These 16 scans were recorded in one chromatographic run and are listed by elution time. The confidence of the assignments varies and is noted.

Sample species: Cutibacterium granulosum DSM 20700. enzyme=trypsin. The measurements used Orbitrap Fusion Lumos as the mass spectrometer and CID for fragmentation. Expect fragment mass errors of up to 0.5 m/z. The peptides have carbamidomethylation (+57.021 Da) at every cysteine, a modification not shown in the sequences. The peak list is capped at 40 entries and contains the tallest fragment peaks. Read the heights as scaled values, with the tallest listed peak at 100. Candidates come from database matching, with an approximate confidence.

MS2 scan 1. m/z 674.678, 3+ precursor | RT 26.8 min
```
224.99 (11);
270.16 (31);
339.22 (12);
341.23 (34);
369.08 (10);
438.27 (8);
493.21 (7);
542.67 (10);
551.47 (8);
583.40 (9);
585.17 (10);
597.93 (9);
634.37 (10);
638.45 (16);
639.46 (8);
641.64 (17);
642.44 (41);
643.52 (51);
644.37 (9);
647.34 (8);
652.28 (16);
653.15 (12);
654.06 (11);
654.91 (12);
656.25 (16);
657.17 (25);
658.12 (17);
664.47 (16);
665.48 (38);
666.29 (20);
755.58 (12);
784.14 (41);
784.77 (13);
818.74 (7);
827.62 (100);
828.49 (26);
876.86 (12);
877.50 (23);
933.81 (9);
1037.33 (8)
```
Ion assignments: y5 551.47, y6 +S 638.45, y9++ +PLH 493.21, y12++ +GHE 654.91, y15++ +GGS 755.58, y16++ +G 784.14, y17++ +S 827.62, y18++ +V 876.86, y18+++ 585.17, y19++ +L 933.81, b3 +VGL 270.16, b4 +V 369.08, b12 1037.33, b19+++ 597.93, b5-H2O 438.27, a4 341.23, y6 isotope 639.46
Possible identities:
#1 VGLVSGGGSGHEPLHSGYVGR - 0.90
Elemental formula: C87H136N28O28; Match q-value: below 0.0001; Order not fixed by the main ion series: V1-G2, G7-S9, G10-E12, P13-H15, G17-V19, G20-R21

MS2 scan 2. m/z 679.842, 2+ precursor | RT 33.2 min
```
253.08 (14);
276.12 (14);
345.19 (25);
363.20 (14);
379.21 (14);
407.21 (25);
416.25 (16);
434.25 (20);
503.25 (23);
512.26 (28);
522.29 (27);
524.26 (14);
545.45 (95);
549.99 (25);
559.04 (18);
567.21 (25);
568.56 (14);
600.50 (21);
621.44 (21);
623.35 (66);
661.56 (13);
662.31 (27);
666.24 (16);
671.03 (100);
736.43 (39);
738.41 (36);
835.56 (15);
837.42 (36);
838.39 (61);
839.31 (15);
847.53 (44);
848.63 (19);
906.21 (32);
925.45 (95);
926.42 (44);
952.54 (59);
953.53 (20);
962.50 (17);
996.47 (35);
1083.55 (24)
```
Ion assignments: y4 524.26, y5 +V 623.35, y6 +D 738.41, y7 +V 837.42, y8 +D 952.54, y9++ +H 545.45, b4 407.21, b5 +D 522.29, b6 +V 621.44, b7 +D 736.43, b8 +V 835.56, a4 379.21, precursor-H2O++ 671.03, y8 isotope 953.53
Possible identities:
#1 IGVHDVDVAYDR - 0.99
Elemental formula: C59H91N17O20; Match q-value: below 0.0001; Protein: alcohol dehydrogenase (NADP(+)) (L860_04660, A0A9X5LUL4); Protein's organism: Cutibacterium granulosum; Order not fixed by the main ion series: I1-V3, A9-R12

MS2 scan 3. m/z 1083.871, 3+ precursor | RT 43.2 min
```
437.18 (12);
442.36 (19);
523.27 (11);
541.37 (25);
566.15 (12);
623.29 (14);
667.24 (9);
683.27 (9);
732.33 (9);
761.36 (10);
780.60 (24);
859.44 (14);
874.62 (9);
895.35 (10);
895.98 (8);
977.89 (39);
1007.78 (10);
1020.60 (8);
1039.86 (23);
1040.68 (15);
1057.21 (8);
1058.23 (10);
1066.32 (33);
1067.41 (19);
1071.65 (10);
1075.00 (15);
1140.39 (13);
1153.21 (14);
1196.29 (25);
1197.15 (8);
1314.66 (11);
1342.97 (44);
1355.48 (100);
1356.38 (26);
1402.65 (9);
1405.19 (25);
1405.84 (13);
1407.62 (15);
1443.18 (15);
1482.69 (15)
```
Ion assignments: y14++ 780.60, y19++ 1039.86, y22++ +IVT 1196.29, y25++ +GHV 1342.97, y26++ +E 1407.62, y27++ +A 1443.18, b4 437.18, b5 +E 566.15, b6 +G 623.29, b8 +HV 859.44, b10 +IV 1071.65, a7 732.33, b12++ or y6-NH3 667.24, b12-H2O or y24++ 1314.66
Possible identities:
#1 VEHAEGHVIVTCEGGDRFEGSSLVLTTPPR - 0.90
Elemental formula: C139H221N41O47S; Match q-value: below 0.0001; Protein: Amine oxidase (H641_05123, U1FBD3); Protein's organism: Cutibacterium granulosum; Order not fixed by the main ion series: V1-H3, H7-V8, I9-V10, C12-D16, R17-R30

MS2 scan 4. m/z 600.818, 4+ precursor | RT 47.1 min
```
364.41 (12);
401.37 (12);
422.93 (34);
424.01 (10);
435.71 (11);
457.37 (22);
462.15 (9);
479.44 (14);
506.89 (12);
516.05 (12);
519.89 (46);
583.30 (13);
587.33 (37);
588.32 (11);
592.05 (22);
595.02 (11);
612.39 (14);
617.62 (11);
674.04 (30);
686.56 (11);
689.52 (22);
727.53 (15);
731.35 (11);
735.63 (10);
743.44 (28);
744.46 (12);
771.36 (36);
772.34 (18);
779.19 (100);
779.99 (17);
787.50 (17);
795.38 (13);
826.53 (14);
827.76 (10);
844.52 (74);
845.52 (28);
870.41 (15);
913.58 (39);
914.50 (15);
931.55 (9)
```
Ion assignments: y6 727.53, y6++ 364.41, y8 +GE 913.58, y8++ 457.37, y10++ +CC 617.62, y11++ +I 674.04, y13++ +PI 779.19, y13+++ 519.89, b6 612.39, b7 +M 743.44, b8 +T 844.52, b8++ 422.93, b8-H2O 826.53, b8 isotope 845.52, y8 isotope 914.50
Possible identities:
#1 KIIEAGMTPIICCGEPLDVRK - 0.90
Elemental formula: C103H178N28O31S3; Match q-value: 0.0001; Protein: Triosephosphate isomerase (tpiA, U1GGV1); Protein's organism: Cutibacterium granulosum; Order not fixed by the main ion series: K1-G6, P9-I10, G14-E15, P16-K21

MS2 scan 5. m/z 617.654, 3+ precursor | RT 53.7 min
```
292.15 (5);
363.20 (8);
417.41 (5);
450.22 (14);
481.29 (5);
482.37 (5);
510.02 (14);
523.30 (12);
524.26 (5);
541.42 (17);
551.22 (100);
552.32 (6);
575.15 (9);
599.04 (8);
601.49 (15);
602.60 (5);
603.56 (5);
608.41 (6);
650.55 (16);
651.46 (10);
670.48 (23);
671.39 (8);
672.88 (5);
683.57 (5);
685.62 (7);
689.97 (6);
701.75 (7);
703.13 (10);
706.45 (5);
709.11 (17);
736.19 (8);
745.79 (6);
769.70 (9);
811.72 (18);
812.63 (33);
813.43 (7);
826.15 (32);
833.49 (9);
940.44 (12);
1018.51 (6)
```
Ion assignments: y3 +GMR 363.20, y4 +S 450.22, y5 +T 551.22, y13++ 685.62, y16++ +PAL 826.15, b5 482.37, b12++ 601.49, y6 or b13++ 650.55, y5 isotope 552.32
Possible identities:
#1 LSPALPHDLDAAVTSGMR - 0.90
Elemental formula: C79H131N23O26S; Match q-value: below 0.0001; Protein: Alanine racemase (L860_12780, A0A9X5LRT5); Protein's organism: Cutibacterium granulosum; Order not fixed by the main ion series: L1-S2, P3-L5, P6-A12, G16-R18

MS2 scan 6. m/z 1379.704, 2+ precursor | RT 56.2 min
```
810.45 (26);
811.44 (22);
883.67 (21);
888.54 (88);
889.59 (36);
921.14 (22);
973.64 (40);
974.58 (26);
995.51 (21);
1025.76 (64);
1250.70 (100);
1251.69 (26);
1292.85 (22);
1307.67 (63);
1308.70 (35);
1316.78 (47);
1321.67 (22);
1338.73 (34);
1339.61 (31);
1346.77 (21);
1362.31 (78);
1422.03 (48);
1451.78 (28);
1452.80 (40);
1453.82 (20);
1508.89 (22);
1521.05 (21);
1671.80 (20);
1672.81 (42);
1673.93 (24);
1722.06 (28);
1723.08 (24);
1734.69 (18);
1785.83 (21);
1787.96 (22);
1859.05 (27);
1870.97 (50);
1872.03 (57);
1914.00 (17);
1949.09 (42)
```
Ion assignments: y7 888.54, y8 +H 1025.76, y11 +PGA 1250.70, y12 +G 1307.67, y16 1722.06, y17 +H 1859.05, b11 1338.73, b12 +L 1451.78, b13 +G 1508.89, b17 1870.97, b23++ 1292.85, y17-H2O++ 921.14, b11-NH3 1321.67, y7 isotope 889.59, y11 isotope 1251.69, y12 isotope 1308.70, b11 isotope 1339.61, y16 isotope 1723.08, b17 isotope 1872.03
Possible identities:
#1 YNMYQSLHTTVLGPGAHPVEFQIR - 0.90
Elemental formula: C125H188N34O35S; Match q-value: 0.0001; Order not fixed by the main ion series: Y1-L7, T9-V11, P14-A16, P18-I23

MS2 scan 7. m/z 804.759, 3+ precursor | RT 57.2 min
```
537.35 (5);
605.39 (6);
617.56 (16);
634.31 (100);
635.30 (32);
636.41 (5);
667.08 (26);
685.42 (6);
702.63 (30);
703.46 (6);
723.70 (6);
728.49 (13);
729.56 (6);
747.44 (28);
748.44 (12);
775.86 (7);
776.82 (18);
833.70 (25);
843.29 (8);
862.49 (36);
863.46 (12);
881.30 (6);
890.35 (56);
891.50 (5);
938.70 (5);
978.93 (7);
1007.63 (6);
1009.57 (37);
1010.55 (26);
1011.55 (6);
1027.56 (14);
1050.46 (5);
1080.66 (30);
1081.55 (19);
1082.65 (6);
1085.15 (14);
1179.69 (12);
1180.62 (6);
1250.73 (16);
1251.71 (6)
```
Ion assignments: y5 537.35, y6 +P 634.31, y7 +L 747.44, y8 +D 862.49, y9 +F 1009.57, y10 +A 1080.66, y11 +V 1179.69, y12 +A 1250.73, y16++ 843.29, y17+++ +E 605.39, b6 728.49, b11++ 617.56, b12++ +V 667.08, b13++ +A 702.63, b15++ +FD 833.70, b16++ +L 890.35, b17++ +P 938.70, y6 isotope 635.30, y7 isotope 748.44, y8 isotope 863.46, y9 isotope 1010.55, y10 isotope 1081.55, y11 isotope 1180.62, y12 isotope 1251.71
Possible identities:
#1 LIKDEEPSHIAVAFDLPGGTFR - 0.90
Elemental formula: C110H170N28O33; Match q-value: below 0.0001; Protein: DNA polymerase I (polA, U1FAR7); Protein's organism: Cutibacterium granulosum; Order not fixed by the main ion series: L1-E5, P7-I10, G18-R22

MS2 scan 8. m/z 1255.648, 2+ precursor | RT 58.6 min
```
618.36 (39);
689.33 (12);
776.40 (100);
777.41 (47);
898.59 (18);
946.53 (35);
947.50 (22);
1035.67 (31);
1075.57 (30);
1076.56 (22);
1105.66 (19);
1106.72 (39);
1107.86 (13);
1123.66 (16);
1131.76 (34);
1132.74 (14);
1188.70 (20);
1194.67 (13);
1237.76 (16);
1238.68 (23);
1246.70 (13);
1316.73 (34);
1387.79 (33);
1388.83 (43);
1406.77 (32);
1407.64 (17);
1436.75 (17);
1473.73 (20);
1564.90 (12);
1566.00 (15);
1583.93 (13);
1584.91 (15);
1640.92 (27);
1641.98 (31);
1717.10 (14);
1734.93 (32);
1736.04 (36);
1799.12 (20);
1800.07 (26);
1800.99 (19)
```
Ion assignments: y6 618.36, y7 +A 689.33, y8 +S 776.40, y10 +GI 946.53, y11 +E 1075.57, y12 +I 1188.70, y13 +Q 1316.73, y14 +A 1387.79, y16 +PV 1583.93, y17 +G 1640.92, y19 +GT 1799.12, b12 1123.66, b13 +A 1194.67, b16 +QIE 1564.90, b18 +GI 1734.93, b12-H2O 1105.66, precursor-H2O++ 1246.70, y8 isotope 777.41, y10 isotope 947.50, y11 isotope 1076.56, y16 isotope 1584.91, y17 isotope 1641.98, b18 isotope 1736.04, y19 isotope 1800.07
Possible identities:
#1 AQIAAEQGTGPVAQIEGISAGGMPTR - 0.90
Elemental formula: C105H176N32O37S; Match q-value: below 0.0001; Protein: Septum formation initiator family protein (H641_09220, U1F748); Protein's organism: Cutibacterium granulosum; Order not fixed by the main ion series: A1-Q7, G8-T9, P11-V12, G17-I18, G21-R26

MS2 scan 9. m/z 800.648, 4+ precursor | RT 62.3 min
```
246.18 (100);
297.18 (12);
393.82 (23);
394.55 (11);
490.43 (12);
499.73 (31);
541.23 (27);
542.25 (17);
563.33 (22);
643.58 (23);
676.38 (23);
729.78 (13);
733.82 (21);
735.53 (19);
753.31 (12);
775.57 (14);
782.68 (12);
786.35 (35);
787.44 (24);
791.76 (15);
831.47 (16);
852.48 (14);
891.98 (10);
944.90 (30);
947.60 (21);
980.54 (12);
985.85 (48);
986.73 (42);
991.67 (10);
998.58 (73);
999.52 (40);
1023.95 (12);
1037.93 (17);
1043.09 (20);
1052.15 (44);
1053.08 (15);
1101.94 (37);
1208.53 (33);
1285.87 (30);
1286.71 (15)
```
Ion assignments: y2 +AR 246.18, y4 +ED 490.43, y7 +PAK 786.35, y7++ 393.82, y9 +PD 998.58, y9++ 499.73, y24+++ 891.98, y27+++ +AVE 991.67, b8 735.53, b20++ 1052.15, b21++ +V 1101.94, y9-H2O 980.54, b20-H2O++ 1043.09, y9 isotope 999.52
Possible identities:
#1 VGAAVEHALEESWGHSLLSEVPDPAKEDAR - 0.90
Elemental formula: C139H215N39O48; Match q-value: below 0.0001; Protein: Glutamyl-tRNA(Gln) amidotransferase subunit A (gatA, A0A9X5LTY4); Protein's organism: Cutibacterium granulosum; Order not fixed by the main ion series: V1-A3, A4-E6, H7-A8, L9-E20, P22-D23, P24-K26, E27-D28, A29-R30

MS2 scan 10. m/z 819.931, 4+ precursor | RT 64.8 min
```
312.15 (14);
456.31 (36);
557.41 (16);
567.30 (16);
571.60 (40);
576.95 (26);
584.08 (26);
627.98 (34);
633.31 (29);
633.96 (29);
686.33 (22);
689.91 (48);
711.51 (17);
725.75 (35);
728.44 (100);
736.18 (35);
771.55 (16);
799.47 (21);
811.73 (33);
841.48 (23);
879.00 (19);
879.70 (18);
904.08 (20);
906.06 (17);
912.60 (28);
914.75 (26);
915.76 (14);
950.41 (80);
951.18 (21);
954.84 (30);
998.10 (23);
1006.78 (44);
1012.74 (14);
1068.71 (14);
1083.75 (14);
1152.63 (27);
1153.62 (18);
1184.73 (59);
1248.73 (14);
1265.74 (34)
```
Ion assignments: y10++ 571.60, y13++ +TDI 736.18, y14++ +A 771.55, y16++ +TN 879.00, y17++ +A 914.75, y18++ +A 950.41, y18+++ 633.96, y19++ +I 1006.78, b3 +VLV 312.15, b12 1152.63, b12++ 576.95, b13 +L 1265.74, b14++ +I 689.91, b17++ +AAT 811.73, b19++ +NA 904.08, b20++ +T 954.84, b22++ +DI 1068.71, y8-H2O 912.60, b6-NH3 567.30, b13-NH3 1248.73, y11++ or y18-H2O+++ 627.98, b12 isotope 1153.62
Possible identities:
#1 VLVTGNPANTNALIAATNATDIPNDHFAALTR - 0.90
Elemental formula: C142H230N42O47; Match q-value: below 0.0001; Order not fixed by the main ion series: V1-V3, T4-A12, D21-I22, P23-R32

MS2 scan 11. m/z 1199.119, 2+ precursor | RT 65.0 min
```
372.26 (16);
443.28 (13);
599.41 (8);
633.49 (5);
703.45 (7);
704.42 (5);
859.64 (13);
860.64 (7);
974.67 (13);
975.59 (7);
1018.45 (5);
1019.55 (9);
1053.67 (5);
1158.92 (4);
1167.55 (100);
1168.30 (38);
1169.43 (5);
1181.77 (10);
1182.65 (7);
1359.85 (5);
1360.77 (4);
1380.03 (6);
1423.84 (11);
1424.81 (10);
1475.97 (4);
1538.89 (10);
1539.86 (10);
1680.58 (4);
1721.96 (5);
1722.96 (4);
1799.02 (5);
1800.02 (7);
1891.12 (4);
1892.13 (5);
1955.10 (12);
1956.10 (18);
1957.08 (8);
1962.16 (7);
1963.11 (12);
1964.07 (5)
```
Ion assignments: y4 372.26, y5 +A 443.28, y7 +GV 599.41, y9 +FL 859.64, y10 +D 974.67, b5 633.49, b12 1423.84, b13 +D 1538.89, b15 +FL 1799.02, b17 +GV 1955.10, y9 isotope 860.64, y10 isotope 975.59, b12 isotope 1424.81, b13 isotope 1539.86, b15 isotope 1800.02
Possible identities:
#1 SLYLRPVM(+15.99)FANDDFLGVAPAGK - 0.90
Elemental formula: C110H169N27O31S; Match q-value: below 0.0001; Order not fixed by the main ion series: S1-R5, P6-D12, F14-L15, G16-V17, P19-K22

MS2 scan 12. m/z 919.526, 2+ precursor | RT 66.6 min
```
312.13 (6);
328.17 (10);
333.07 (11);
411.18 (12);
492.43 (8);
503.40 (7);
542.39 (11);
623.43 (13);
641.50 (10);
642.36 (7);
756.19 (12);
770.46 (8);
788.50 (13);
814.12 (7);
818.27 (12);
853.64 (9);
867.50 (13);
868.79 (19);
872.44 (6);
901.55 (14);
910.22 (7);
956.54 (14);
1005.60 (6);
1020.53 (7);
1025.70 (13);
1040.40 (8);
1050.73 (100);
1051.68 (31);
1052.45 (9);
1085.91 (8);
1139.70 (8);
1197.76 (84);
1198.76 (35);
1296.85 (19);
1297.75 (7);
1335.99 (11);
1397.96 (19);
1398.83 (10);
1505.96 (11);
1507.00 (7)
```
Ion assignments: y3 +ADK 333.07, y5 +AV 503.40, y10 1050.73, y11 +F 1197.76, y12 +V 1296.85, y13 +T 1397.96, y14++ +I 756.19, b3 +LVD 328.17, b5 +IT 542.39, b6 +V 641.50, b7 +F 788.50, b12 1335.99, b14 +AV 1505.96, b6-H2O 623.43, b7-H2O 770.46, b8-H2O 867.50, y10 isotope 1051.68, y11 isotope 1198.76, y12 isotope 1297.75, y13 isotope 1398.83, b14 isotope 1507.00
Possible identities:
#1 LVDITVFPSHLIAVADK - 0.90
Elemental formula: C86H140N20O24; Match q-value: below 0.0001; Order not fixed by the main ion series: L1-D3, P8-I12, A13-V14, A15-K17

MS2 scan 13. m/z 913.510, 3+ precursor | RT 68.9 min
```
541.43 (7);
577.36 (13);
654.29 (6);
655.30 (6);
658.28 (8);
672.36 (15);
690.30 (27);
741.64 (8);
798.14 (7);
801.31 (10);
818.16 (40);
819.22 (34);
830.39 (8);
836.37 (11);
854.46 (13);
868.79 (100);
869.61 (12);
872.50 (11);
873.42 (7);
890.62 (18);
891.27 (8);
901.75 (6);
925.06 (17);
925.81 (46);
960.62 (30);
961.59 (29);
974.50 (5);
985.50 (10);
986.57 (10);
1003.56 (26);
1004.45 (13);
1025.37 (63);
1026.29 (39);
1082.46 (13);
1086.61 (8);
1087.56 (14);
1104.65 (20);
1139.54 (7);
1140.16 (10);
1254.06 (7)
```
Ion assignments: y15++ 818.16, y16++ +T 868.79, y17++ +I 925.06, y18++ +A 960.62, y19++ +E 1025.37, y21++ +DI 1139.54, y23++ +TQ 1254.06, y23+++ 836.37, b5 577.36, b6 +I 690.30, b8 +EA 890.62, b9 +I 1003.56, b10 +T 1104.65, b6-H2O 672.36, b7-H2O 801.31, b8-H2O 872.50, b9-H2O 985.50, b9-NH3 986.57, b10-H2O 1086.61, b10-NH3 1087.56, b9 isotope 1004.45
Possible identities:
#1 MTTQDIEAITPQTLINIRPVTAAIK - 0.90
Elemental formula: C120H208N32O38S; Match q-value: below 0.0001; Protein: DNA-directed RNA polymerase subunit beta (rpoB, U1GE03); Protein's organism: Cutibacterium granulosum; Order not fixed by the main ion series: M1-T2, T3-Q4, P11-K25

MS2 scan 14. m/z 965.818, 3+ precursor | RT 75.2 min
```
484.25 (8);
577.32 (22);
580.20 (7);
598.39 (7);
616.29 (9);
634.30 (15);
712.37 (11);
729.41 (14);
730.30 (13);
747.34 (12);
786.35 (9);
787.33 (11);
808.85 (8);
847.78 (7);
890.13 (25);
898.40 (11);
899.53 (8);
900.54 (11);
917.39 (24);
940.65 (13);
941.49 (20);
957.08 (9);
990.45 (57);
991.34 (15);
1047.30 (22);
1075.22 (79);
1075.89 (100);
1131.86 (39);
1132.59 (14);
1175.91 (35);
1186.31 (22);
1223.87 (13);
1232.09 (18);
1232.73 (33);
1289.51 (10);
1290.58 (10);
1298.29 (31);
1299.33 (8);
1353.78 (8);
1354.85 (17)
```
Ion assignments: y6 616.29, y15++ 808.85, y16++ +Y 890.13, y17++ +T 940.65, y18++ +V 990.45, y20++ +GI 1075.22, y21++ +I 1131.86, y23++ +NS 1232.09, b6 634.30, b7 +I 747.34, b9 +GI 917.39, y6-H2O 598.39, y7-H2O 712.37, b7-H2O 729.41, b8-H2O 786.35, b8-NH3 787.33, b9-NH3 900.54
Possible identities:
#1 DSVMNSIGIVTYLNDVIGHHNGDLVGR - 0.90
Elemental formula: C124H199N37O41S; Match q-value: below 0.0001; Protein: Aspartate ammonia-lyase (aspA, U1EXG3); Protein's organism: Cutibacterium granulosum; Order not fixed by the main ion series: D1-M4, N5-S6, G8-I9, L13-N21, G22-R27

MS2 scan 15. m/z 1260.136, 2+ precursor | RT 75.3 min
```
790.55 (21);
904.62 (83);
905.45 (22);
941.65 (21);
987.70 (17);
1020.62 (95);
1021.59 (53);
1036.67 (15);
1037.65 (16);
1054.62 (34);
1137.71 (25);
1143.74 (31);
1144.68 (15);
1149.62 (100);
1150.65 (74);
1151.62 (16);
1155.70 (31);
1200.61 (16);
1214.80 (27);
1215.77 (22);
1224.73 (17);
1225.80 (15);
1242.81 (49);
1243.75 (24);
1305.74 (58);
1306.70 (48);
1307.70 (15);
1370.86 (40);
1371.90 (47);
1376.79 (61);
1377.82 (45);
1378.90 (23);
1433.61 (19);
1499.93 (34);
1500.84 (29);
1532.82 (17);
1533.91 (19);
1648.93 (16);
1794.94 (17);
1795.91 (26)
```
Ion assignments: y8 1020.62, y9 +E 1149.62, y11 +GV 1305.74, y12 +A 1376.79, y14 +GV 1532.82, y16 +FD 1794.94, b10 987.70, b12 +GV 1143.74, b13 +A 1214.80, b15 +GV 1370.86, b16 +E 1499.93, y8 isotope 1021.59, b12 isotope 1144.68, y9 isotope 1150.65, b13 isotope 1215.77, y11 isotope 1306.70, y12 isotope 1377.82, b16 isotope 1500.84, y14 isotope 1533.91
Possible identities:
#1 VLDGAVAVFDGVAGVEPQSM(+15.99)TVWR - 0.90
Elemental formula: C112H175N29O35S; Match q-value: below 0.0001; Protein: Elongation factor G (fusA, A0A9X5LUN3); Protein's organism: Cutibacterium granulosum; Order not fixed by the main ion series: V1-V8, F9-D10, G11-V12, G14-V15, P17-R24

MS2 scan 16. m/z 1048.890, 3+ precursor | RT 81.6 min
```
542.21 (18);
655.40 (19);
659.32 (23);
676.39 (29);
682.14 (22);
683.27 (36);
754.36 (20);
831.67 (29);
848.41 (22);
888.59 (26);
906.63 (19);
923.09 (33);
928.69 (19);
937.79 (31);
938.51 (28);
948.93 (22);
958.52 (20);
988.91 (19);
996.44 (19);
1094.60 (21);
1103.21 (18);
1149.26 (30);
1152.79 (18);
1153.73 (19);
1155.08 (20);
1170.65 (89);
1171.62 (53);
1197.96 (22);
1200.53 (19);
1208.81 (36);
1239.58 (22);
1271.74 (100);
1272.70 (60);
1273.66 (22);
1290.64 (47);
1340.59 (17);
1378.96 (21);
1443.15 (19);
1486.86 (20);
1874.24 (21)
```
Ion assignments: y6 659.32, y9 +EVA 958.52, y11 +PD 1170.65, y12 +T 1271.74, b16++ 831.67, b18 +LV 1874.24, b18++ 937.79, y11-H2O 1152.79, y11-NH3 1153.73, b18-H2O++ 928.69, y11 isotope 1171.62, y12 isotope 1272.70
Possible identities:
#1 TVAPGSFAIALIDELYLVTPDEVAEQGGIR - 0.60